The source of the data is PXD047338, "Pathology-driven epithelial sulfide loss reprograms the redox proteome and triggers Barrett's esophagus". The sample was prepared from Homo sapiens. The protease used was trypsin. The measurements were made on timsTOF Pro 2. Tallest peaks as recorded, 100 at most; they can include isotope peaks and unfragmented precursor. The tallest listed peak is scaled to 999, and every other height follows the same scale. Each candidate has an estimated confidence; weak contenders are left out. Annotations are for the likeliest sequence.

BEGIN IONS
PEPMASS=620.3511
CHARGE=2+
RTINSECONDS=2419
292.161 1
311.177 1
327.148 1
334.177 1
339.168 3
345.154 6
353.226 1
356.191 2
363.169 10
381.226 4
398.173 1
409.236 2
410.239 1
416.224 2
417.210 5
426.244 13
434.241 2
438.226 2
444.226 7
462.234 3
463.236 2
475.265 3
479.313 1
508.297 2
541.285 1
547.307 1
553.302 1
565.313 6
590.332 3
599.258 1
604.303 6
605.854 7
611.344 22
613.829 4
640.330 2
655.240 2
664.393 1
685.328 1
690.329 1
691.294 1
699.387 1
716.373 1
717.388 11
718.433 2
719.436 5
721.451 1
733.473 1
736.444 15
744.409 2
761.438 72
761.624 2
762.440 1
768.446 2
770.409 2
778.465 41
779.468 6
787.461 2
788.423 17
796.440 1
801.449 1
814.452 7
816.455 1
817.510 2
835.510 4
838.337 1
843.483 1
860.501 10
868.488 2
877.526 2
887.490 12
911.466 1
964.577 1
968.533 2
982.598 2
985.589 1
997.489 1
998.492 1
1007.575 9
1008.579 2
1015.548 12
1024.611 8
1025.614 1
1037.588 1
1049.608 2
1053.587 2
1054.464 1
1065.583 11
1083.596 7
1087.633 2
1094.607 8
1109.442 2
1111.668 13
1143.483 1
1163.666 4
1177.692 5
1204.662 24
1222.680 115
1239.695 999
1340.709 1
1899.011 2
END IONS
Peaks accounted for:
- 426.244: y4
- 778.465: y7
- 877.526: y8
- 1024.611: y9
- 363.169: b3
- 462.234: b4
- 814.452: b7
- 968.533: b9
- 1065.583: b10
- 565.313: y5-NH3
- 664.393: y6-NH3
- 761.438: y7-NH3
- 381.226: y7-NH3++
- 860.501: y8-NH3
- 1007.575: y9-NH3
- 1094.607: y10-NH3
- 547.307: y10-H2O++
- 345.154: b3-H2O
- 444.226: b4-H2O
- 541.285: b5-H2O
- 796.440: b7-H2O
- 434.241: a4
- 1037.588: a10
- 611.344: precursor-H2O++
- 1239.695: precursor
- 463.236: b4 M+1
- 762.440: y7-NH3 M+1
- 779.468: y7 M+1
- 1008.579: y9-NH3 M+1
- 1025.614: y9 M+1
Peptide matches:
* QSFVPVRPGPR, probability 0.90
PTMs: none | Calculated monoisotopic mass: 1238.6884 Da | Error: -0.6 ppm | Intensity explained: 78%